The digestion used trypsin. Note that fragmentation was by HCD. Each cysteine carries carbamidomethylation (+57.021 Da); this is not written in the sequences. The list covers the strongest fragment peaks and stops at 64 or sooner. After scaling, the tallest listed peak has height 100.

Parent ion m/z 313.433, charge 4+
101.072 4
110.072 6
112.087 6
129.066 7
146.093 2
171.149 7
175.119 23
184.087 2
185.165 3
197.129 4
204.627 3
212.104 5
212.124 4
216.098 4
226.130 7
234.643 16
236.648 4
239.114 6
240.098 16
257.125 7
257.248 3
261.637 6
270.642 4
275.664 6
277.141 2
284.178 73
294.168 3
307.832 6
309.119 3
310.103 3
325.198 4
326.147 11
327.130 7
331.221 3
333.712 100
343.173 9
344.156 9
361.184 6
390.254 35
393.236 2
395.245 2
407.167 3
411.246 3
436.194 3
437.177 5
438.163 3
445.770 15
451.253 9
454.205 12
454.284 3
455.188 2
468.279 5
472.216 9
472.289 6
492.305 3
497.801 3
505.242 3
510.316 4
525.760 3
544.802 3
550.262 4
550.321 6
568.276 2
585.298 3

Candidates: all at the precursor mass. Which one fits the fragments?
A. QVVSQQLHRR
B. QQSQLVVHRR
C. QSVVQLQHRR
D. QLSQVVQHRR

B, peptide QQSQLVVHRR. Matched b and y ions: 4 for A, 13 for B, 5 for C and 4 for D.

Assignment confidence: 99%
Annotated peaks:
  101.072 a1
  110.072 imm H
  112.087 imm R-NH3
  175.119 y1
  216.098 internal QS
  226.130 y3-NH3++
  234.643 y3++
  239.114 b2-H2O
  240.098 b2-NH3
  257.125 b2
  275.664 y4-NH3++
  284.178 y4++
  294.168 internal HR
  325.198 y5-NH3++
  326.147 b3-H2O
  327.130 b3-NH3
  331.221 y2
  333.712 y5++
  344.156 b3
  390.254 y6++
  393.236 internal VHR
  445.770 y7-NH3++
  451.253 y3-NH3
  454.205 b4-H2O
  454.284 y7++
  455.188 b4-NH3
  468.279 y3
  472.216 b4
  492.305 internal VVHR
  497.801 y8++
  550.321 y4-NH3
  568.276 b5-NH3
  585.298 b5